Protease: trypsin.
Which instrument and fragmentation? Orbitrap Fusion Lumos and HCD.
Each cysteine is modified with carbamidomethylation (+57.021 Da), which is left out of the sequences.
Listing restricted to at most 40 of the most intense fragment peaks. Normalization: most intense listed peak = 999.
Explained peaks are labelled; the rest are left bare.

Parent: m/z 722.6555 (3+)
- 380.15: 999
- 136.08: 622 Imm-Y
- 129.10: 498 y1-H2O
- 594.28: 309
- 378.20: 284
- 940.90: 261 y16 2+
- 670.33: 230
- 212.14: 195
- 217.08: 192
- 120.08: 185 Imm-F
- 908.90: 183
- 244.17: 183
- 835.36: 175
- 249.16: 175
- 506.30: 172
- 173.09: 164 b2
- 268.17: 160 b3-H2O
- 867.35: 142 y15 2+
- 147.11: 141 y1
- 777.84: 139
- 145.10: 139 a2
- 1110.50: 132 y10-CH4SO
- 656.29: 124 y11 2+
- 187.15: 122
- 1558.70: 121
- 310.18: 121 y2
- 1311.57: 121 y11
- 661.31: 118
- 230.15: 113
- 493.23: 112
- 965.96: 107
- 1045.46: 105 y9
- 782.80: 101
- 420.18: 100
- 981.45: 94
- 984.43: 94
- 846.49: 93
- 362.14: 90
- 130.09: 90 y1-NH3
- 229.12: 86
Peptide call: ATLFDGSYHEVDSSEM[Oxidation]AYK
Confidence: 0.90
Other contenders: -
Mods: oxidation on M16
Share of listed intensity explained: 40%
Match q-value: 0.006
Order not shown by the fragments: A1-T2, D5-Y8, H9-E10, V11-A17